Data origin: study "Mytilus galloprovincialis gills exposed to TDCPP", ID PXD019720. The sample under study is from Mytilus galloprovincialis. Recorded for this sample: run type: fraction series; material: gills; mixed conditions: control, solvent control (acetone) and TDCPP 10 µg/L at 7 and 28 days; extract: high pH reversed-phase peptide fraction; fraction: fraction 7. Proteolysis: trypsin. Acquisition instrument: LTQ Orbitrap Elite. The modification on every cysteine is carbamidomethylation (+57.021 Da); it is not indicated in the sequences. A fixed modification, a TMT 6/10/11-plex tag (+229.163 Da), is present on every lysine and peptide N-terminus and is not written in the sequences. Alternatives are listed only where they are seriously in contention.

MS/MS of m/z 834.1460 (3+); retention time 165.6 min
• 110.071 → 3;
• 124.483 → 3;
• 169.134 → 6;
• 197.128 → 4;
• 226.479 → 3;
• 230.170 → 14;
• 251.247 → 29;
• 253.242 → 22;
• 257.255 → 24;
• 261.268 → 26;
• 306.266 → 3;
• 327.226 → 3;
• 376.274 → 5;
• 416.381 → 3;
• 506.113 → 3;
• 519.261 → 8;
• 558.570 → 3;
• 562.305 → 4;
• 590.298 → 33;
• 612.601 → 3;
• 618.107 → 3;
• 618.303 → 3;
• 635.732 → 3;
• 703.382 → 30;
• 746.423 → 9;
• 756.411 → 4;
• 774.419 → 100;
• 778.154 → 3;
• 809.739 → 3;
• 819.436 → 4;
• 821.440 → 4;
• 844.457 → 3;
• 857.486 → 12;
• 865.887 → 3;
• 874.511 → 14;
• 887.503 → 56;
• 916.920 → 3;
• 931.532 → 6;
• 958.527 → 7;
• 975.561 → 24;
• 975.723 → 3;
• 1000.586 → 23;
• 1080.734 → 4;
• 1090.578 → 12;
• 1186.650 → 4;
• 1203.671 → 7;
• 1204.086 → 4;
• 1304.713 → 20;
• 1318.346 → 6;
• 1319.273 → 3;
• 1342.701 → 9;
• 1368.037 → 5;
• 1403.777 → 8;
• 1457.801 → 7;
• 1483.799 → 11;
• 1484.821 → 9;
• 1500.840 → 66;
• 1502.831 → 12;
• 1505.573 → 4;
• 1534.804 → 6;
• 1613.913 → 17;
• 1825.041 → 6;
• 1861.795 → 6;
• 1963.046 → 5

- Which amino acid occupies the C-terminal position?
  K = lysine.

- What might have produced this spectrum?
  DSSALAILPVTLDTPMNRK 99%

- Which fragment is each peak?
  internal PV-CO (169.134), internal PV (197.128), intact tag (230.170), y1 (376.274), b3 (519.261), a4 (562.305), b4 (590.298), b5 (703.382), a6 (746.423), b6-H2O (756.411), b6 (774.419), y5-NH3 (857.486), y5 (874.511), b7 (887.503), y6-NH3 (958.527), y6 (975.561), b8 (1000.586), y7 (1090.578), y8-NH3 (1186.650), y8 (1203.671), y9 (1304.713), y10 (1403.777), y11-NH3 (1483.799), y11 (1500.840), y12 (1613.913)